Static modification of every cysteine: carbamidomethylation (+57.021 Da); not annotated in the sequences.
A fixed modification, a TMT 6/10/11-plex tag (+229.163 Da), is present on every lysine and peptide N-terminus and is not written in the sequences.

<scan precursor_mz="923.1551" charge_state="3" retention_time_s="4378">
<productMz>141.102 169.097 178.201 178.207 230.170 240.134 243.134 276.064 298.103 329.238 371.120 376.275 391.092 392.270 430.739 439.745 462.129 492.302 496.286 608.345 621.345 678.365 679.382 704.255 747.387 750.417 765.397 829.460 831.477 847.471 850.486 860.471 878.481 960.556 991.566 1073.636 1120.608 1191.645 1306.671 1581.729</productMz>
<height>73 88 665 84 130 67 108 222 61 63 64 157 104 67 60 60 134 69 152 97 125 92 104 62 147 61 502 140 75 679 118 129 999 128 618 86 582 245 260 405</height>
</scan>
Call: unidentified

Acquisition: The biological source of the sample is Mus musculus. Conditions of this sample: run type: fraction series; material: liver; genotype: Hlcs floxed; time: 24 h fasted; tmt mix: eGFP-injected control and iCre-injected Hlcs liver knockout; fraction: 17. Proteins were subjected to digestion with trypsin. Data were collected with HCD fragmentation on Orbitrap Fusion Lumos.